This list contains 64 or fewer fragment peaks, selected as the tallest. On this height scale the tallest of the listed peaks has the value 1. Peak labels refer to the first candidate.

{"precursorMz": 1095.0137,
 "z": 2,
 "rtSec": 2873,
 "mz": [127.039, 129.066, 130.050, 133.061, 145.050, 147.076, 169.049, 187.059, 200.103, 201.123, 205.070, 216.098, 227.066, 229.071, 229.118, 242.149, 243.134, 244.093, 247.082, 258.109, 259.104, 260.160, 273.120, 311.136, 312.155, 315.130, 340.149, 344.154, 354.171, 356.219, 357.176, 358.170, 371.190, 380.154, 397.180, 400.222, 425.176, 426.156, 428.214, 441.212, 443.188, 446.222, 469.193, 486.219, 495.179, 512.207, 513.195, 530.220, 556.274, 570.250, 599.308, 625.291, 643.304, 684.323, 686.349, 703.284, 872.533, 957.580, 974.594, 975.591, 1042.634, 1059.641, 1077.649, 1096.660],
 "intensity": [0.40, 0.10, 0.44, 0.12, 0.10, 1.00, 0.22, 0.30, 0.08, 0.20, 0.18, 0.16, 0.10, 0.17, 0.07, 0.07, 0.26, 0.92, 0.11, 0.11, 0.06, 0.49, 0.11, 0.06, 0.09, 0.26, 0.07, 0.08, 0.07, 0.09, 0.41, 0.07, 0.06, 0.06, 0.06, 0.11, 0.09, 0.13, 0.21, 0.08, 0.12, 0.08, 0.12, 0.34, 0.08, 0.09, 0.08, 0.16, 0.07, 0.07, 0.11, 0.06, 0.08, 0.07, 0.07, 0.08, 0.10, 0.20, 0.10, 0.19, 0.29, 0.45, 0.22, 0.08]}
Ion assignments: 147.08 = y1, 260.16 = y2, 446.22 = y4, 244.09 = b2, 357.18 = b3, 486.22 = b4, 599.31 = b5, 129.07 = y1-H2O, 130.05 = y1-NH3, 242.15 = y2-H2O, 243.13 = y2-NH3, 428.21 = y4-H2O, 556.27 = y6-H2O, 227.07 = b2-NH3, 340.15 = b3-NH3, 469.19 = b4-NH3, 216.10 = a2, 200.10 = int GAA, 201.12 = int LS, 229.12 = int DI, 258.11 = int AAD, 259.10 = int SGN, 273.12 = int SQG, 315.13 = int GAAD, 344.15 = int SQGA, 356.22 = int LEL, 371.19 = int QLE
Interpretation: DQLELSGNSLEDVSQGAADIQ
How sure: good
Calculated mass: 2188.0131 Da
Backbone bonds with an ion: 7 of 20
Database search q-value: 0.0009
From protein: Ribosomal protein L6 (AA0117_g6418, A0A177DJV1)
Neutral mass: 2188.013 Da

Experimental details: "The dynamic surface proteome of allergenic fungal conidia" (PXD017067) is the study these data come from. Conditions of this sample: organism: Alternaria alternata; material: resting conidia. Cleaved with trypsin. Note that the instrument was Q Exactive.